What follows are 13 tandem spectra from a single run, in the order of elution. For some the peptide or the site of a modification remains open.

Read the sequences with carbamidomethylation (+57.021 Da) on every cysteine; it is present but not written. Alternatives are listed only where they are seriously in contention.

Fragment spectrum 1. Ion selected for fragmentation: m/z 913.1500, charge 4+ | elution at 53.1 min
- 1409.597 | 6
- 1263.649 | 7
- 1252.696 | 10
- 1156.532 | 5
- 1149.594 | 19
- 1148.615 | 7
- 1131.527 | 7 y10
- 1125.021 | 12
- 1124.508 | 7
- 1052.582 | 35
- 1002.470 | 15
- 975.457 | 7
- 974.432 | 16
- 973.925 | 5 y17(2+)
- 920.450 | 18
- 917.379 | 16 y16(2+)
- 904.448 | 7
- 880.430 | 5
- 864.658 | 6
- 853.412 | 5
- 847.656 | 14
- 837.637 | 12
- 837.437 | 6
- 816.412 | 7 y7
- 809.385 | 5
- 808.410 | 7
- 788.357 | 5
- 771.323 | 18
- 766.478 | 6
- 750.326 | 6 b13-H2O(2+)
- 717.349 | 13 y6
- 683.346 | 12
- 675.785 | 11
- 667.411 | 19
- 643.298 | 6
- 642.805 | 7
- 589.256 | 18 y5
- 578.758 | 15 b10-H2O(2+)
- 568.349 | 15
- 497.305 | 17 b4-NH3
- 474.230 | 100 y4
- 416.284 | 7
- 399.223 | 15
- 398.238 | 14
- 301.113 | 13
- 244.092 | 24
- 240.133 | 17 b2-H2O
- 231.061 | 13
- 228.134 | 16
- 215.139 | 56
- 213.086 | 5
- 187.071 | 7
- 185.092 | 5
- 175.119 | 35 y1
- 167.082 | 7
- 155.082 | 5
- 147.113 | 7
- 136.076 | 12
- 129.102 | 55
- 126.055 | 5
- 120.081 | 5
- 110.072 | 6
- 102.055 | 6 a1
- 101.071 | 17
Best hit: EKKKEDDDGEIDDGEIDDDDLEEGEVKDPSDR
Est. probability: 0.90

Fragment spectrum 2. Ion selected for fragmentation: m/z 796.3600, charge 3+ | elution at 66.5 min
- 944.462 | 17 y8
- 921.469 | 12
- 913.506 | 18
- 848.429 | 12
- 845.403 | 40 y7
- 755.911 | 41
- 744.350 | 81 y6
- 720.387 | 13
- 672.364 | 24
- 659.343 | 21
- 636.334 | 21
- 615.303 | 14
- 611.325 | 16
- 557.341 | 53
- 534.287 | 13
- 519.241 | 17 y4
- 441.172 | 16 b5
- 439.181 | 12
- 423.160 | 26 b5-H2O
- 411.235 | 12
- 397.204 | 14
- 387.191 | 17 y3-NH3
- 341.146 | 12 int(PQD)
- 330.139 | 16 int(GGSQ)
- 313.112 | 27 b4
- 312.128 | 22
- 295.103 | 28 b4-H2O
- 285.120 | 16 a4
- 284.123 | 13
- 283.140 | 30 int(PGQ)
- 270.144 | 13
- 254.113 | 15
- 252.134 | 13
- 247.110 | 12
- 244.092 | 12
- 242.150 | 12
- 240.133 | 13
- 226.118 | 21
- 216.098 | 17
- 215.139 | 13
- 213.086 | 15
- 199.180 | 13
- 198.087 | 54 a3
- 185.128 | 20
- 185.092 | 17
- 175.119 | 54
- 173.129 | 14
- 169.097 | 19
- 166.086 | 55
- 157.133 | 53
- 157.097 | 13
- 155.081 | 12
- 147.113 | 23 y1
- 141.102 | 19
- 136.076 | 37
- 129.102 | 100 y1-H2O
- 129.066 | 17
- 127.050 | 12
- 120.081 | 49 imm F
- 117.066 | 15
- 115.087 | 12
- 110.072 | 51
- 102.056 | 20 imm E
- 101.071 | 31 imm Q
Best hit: (pyro)-QGGSQPSSFSPGQSQVTPQDQEK
Est. probability: 0.90

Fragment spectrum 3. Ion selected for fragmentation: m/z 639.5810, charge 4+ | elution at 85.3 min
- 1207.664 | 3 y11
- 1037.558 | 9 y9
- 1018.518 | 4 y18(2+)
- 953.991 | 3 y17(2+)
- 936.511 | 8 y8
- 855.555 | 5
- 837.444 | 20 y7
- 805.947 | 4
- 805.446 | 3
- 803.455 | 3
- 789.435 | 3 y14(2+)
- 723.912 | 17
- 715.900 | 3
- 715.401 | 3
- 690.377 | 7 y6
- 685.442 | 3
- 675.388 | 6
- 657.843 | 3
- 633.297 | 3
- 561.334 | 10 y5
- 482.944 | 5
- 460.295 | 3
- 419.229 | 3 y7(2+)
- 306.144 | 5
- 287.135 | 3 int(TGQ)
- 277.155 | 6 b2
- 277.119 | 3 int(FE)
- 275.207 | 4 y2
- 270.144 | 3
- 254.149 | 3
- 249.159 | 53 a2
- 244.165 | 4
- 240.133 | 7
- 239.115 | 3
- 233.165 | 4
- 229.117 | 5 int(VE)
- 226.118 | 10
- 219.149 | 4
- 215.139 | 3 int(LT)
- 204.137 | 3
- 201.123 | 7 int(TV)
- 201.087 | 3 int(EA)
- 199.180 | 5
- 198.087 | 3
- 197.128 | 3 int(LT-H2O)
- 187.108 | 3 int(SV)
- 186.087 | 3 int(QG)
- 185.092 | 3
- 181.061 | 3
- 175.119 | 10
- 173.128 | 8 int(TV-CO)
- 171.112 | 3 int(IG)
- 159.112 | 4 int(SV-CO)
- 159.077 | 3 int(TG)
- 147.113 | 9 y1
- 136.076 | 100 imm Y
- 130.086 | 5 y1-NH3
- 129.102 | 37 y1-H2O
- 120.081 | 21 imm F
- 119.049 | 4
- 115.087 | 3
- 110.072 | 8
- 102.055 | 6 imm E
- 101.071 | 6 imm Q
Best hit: YIGSVEEAEKNQGLTVFETGQKK
Est. probability: 0.99

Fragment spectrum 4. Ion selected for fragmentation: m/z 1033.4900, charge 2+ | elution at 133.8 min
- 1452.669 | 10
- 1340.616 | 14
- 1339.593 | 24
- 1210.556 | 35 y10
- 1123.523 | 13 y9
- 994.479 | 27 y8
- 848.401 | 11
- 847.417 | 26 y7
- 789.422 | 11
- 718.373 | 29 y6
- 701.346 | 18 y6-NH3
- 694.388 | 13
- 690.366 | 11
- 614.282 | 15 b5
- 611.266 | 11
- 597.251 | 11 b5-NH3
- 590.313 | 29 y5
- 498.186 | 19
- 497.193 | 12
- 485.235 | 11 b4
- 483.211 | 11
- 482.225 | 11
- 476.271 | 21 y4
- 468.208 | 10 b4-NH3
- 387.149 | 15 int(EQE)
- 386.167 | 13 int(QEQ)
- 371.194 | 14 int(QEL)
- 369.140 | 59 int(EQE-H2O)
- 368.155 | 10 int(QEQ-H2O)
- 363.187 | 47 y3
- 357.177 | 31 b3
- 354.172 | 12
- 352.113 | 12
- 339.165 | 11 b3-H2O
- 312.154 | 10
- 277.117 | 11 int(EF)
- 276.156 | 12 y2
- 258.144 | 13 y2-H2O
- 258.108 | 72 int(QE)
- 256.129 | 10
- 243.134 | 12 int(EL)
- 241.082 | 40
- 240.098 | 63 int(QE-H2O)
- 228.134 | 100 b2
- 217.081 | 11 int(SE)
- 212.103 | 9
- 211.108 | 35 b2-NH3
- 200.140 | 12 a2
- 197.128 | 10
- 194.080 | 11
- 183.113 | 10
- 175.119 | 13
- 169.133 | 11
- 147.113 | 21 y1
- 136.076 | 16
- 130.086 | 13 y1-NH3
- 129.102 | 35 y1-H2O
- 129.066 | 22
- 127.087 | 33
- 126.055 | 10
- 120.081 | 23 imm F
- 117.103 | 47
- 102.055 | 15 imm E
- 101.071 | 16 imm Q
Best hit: VQEQELKSEFEQNLSEK selected as M+1
Est. probability: 0.90

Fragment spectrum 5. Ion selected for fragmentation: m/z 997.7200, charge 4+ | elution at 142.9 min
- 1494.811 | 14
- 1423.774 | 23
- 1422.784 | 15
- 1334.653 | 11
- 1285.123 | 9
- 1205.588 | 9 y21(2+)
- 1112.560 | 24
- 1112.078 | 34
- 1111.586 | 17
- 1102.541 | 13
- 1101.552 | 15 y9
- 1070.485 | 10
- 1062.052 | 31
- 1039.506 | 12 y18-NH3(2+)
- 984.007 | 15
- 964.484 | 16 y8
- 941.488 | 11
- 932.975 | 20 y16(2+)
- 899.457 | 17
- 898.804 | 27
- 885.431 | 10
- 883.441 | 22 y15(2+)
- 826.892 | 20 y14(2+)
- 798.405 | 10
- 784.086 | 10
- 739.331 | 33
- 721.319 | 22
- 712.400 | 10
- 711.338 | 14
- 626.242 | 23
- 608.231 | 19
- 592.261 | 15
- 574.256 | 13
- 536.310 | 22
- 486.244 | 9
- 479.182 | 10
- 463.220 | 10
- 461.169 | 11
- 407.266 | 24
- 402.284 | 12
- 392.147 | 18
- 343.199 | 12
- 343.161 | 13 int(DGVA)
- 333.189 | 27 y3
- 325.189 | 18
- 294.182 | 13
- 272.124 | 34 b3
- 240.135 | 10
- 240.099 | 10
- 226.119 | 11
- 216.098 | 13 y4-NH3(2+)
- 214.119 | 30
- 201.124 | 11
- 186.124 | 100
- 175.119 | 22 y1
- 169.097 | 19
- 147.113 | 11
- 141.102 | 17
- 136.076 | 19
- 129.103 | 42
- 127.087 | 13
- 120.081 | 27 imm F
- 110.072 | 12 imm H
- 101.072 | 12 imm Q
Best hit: VDGVADGFTGSGQQTGTSVEQ(deam)TVIAQSQHHQQFLDASR
Est. probability: 0.50
Other contenders: VDGVADGFTGSGQQ(deam)TGTSVEQTVIAQSQHHQQFLDASR (0.15); VDGVADGFTGSGQ(deam)QTGTSVEQTVIAQSQHHQQFLDASR (0.10); VDGVADGFTGSGQQTGTSVEQTVIAQSQHHQQFLDASR selected as M+1 (0.10)

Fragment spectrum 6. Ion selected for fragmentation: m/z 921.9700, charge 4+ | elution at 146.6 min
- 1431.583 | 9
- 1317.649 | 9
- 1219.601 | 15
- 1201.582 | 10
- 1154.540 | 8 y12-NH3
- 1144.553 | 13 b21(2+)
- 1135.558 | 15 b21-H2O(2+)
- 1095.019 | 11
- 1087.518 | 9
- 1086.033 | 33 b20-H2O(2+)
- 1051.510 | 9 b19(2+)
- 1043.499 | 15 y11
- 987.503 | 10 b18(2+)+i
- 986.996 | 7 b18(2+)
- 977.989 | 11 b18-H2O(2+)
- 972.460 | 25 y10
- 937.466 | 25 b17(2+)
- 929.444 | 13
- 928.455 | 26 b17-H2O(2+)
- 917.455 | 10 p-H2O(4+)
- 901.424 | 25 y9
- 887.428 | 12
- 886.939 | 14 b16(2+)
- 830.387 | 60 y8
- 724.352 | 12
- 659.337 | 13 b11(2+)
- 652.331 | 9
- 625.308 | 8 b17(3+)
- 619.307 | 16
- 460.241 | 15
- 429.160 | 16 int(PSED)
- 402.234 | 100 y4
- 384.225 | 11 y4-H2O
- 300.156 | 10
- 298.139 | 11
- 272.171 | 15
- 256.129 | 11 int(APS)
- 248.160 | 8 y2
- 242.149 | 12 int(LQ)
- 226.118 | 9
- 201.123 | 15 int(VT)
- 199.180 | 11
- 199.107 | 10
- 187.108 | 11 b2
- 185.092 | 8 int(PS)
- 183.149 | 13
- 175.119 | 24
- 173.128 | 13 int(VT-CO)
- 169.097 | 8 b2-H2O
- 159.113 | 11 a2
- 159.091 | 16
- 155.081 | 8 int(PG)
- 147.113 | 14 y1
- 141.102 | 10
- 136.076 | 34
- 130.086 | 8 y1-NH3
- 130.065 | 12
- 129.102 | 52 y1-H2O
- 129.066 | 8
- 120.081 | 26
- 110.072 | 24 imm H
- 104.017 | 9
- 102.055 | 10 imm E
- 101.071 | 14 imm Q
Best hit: SVLKDHCVQHLPDGSVTVESVLLQAAAPSEDPGTK
Est. probability: 0.90

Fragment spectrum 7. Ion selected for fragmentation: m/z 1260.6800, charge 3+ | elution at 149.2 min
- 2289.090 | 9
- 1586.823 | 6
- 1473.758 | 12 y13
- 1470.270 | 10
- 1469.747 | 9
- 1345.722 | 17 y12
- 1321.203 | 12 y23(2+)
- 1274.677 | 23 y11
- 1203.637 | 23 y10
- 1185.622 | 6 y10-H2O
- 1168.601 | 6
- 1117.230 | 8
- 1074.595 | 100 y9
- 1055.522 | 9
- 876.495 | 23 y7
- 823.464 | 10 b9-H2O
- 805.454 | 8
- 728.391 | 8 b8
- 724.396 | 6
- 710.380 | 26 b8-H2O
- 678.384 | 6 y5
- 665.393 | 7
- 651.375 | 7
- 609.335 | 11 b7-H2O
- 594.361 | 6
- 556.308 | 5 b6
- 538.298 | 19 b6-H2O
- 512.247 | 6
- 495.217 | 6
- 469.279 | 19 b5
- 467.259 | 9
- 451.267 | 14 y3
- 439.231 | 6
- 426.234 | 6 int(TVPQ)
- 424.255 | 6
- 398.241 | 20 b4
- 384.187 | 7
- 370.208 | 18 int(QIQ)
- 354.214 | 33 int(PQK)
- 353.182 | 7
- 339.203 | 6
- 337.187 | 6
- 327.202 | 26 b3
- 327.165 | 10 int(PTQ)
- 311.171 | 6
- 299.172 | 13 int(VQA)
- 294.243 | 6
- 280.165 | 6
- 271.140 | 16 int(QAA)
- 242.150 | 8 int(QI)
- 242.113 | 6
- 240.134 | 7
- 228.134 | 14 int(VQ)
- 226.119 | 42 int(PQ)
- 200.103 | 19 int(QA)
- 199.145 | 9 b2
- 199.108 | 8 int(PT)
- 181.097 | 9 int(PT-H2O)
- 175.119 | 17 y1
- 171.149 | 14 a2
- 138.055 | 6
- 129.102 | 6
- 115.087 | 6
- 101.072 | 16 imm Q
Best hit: VVQAASATLPTVPQKPSQNFQIQAAEPTPTQVYIR selected as M+1
Est. probability: 0.85

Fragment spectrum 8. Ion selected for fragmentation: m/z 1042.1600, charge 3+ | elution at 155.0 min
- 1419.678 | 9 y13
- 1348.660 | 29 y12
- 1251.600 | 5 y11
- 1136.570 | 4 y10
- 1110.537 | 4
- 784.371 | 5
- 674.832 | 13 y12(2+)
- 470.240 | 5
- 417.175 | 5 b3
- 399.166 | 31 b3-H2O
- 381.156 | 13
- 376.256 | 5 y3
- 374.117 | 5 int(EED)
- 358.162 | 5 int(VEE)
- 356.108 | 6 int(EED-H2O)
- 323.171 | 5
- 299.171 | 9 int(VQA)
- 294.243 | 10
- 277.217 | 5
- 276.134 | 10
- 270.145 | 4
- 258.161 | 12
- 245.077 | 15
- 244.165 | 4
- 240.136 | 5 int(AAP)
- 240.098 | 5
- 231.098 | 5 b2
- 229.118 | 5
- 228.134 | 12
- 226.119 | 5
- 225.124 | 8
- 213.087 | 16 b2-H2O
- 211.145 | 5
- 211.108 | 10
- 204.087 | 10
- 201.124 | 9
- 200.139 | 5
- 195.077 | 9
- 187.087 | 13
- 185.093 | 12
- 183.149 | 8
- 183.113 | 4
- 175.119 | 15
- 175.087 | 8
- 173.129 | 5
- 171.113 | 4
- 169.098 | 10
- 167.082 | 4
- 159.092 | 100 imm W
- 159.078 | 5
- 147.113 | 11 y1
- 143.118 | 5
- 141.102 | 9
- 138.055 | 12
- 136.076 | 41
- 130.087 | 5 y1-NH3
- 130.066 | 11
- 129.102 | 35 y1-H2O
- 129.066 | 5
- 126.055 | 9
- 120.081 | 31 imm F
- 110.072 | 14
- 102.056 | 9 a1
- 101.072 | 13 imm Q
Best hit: ETWVEEDELFQVQAAPDEDSTTNITKK selected as M+1
Est. probability: 0.90

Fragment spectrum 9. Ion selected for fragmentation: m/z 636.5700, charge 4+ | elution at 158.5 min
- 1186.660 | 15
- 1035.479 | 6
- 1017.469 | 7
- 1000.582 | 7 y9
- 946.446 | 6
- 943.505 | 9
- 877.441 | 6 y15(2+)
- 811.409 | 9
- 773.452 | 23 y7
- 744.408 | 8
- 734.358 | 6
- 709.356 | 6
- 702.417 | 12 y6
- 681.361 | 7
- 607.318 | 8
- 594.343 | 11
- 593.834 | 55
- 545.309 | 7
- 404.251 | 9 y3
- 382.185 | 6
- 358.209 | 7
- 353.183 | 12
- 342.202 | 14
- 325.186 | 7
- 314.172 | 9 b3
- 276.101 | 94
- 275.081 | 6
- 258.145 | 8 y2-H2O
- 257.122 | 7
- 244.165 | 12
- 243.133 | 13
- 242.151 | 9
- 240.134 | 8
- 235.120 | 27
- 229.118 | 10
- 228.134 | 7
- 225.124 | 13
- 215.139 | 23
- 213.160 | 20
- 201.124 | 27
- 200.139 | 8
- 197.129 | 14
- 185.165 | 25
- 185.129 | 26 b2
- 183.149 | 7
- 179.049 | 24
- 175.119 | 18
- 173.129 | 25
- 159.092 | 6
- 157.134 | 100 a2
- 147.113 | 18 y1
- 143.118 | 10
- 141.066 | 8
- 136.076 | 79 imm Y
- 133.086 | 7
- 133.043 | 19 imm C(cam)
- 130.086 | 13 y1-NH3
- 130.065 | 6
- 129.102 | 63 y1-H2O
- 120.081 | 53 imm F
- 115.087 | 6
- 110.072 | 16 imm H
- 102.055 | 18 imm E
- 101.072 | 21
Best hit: AIELQ(deam)PHFPDAYCNLANALKEK
Est. probability: 0.80
Other contenders: AIELQPHFPDAYCNLANALKEK selected as M+1 (0.05)
Either deamidation, or the instrument picked a heavier isotope.

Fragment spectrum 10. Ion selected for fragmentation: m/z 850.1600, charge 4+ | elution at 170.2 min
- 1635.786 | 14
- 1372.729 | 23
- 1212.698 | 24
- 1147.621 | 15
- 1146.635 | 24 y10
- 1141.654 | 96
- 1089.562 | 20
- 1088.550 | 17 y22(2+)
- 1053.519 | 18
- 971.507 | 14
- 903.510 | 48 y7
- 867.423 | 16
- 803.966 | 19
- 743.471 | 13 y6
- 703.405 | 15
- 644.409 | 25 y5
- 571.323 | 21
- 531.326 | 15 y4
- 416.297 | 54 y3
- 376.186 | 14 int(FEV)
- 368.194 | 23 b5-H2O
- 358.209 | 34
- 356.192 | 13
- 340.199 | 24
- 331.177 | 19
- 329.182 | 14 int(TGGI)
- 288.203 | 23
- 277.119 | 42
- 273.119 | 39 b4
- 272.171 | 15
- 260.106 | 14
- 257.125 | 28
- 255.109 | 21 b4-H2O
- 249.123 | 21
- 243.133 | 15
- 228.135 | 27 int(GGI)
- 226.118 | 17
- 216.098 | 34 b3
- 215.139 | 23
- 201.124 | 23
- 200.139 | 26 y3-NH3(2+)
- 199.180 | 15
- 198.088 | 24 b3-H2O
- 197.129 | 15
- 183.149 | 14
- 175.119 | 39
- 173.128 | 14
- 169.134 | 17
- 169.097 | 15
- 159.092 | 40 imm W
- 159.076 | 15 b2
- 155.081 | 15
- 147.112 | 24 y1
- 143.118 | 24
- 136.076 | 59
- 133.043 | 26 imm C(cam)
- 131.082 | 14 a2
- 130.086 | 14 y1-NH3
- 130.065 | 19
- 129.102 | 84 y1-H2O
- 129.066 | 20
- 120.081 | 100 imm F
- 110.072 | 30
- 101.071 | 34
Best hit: GTGGIFEVCWN(deam)AAGDKVGASASDGSVCVLDLRK
Est. probability: 0.80
Other contenders: GTGGIFEVCWNAAGDKVGASASDGSVCVLDLRK selected as M+1 (0.05)
Either deamidation, or the instrument picked a heavier isotope.

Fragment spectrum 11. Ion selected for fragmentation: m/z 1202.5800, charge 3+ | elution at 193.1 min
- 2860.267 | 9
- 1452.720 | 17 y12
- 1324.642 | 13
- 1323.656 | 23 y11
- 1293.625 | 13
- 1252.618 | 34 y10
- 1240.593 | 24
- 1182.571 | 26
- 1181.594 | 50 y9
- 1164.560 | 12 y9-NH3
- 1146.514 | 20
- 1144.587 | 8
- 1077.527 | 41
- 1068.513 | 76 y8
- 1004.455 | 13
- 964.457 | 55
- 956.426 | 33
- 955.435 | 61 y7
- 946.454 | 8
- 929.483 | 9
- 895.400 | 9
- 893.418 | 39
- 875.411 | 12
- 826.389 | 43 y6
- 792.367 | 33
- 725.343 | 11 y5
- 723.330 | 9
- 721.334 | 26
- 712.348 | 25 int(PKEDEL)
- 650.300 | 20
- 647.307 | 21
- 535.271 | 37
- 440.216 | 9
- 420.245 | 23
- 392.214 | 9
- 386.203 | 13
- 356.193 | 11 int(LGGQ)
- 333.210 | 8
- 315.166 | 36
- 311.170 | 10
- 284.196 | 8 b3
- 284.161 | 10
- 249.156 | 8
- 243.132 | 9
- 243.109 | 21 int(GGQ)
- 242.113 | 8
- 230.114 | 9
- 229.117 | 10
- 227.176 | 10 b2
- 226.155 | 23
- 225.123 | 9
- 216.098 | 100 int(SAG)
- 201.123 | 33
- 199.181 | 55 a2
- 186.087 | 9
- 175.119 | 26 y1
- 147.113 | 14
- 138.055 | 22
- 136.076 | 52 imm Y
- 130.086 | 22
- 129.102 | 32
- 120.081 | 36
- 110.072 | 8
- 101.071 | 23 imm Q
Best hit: LLGGQTSYQSAGDPKEDELYEAAIIETNCIYR selected as M+1
Est. probability: 0.90

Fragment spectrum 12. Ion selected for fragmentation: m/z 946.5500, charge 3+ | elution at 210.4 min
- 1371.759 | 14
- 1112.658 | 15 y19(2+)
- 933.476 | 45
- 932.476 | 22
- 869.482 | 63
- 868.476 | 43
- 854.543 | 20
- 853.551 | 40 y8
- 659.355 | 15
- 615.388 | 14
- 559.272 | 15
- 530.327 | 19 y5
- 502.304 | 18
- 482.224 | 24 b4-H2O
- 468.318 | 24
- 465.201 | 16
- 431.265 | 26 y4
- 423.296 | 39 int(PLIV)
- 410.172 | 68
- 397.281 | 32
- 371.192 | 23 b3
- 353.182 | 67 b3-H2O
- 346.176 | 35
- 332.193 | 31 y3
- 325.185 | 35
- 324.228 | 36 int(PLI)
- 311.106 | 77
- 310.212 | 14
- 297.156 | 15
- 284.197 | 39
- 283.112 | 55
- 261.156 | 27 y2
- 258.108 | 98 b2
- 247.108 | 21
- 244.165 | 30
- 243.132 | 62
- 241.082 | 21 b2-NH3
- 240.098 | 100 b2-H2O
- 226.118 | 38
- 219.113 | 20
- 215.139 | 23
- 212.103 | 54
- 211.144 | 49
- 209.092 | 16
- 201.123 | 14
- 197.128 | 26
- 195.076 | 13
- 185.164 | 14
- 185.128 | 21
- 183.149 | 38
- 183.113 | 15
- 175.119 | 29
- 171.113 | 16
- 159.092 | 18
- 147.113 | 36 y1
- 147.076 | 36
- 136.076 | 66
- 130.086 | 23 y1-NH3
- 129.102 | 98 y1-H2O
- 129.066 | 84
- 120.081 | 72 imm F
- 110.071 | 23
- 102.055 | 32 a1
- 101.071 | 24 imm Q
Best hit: EQLELFQNIRPLFINKPLIVVANK selected as M+1
Est. probability: 0.40
Other contenders: EQLELFQNIRPLFIN(deam)KPLIVVANK (0.25); EQLELFQ(deam)NIRPLFINKPLIVVANK (0.15); EQLELFQN(deam)IRPLFINKPLIVVANK (0.10)

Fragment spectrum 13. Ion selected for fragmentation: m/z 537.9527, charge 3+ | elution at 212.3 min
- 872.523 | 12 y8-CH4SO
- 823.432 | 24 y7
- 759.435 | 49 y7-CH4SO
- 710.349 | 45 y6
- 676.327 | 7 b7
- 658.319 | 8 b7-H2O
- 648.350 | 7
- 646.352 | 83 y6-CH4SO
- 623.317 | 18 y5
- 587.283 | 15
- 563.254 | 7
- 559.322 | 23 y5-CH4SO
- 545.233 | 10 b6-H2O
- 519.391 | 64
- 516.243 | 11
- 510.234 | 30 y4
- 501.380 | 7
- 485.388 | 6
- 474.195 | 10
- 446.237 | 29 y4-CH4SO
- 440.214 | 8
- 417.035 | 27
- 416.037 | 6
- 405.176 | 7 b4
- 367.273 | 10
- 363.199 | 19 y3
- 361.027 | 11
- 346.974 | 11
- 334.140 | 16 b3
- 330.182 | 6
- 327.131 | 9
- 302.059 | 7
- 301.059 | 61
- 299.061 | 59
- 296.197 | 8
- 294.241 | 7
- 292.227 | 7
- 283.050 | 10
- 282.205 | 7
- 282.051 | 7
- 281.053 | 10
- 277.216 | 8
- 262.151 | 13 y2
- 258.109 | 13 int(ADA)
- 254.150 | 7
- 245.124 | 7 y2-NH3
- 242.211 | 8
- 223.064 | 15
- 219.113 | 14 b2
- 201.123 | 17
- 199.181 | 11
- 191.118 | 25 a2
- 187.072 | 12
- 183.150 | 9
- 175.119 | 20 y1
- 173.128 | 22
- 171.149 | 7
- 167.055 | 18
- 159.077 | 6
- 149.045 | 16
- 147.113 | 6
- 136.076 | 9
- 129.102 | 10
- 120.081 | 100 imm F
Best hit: FADAASLLLSLM(ox)TSR
Est. probability: 0.99

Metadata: The analysed material came from Homo sapiens. The study maps proteome changes in primary human peripheral blood mononuclear cells after inflammatory stimulation and after treatment of activated cells with the glucocorticoid dexamethasone. This dataset holds the nuclear protein fraction of stimulated, dexamethasone-treated cells from three donors, each split into four fractions and measured twice. Primary PBMCs stimulated and dexamethasone-treated; nuclear proteins extracted and fractionated into four fractions; shotgun LC-MS/MS on a Q Exactive. Recorded for this sample: material: peripheral blood mononuclear cells; treatment: inflammatory stimulation plus dexamethasone; extract: nuclear proteins; method: Q Exactive LC-MS/MS. Proteins were subjected to digestion with trypsin. The technique used to fragment the peptides was HCD.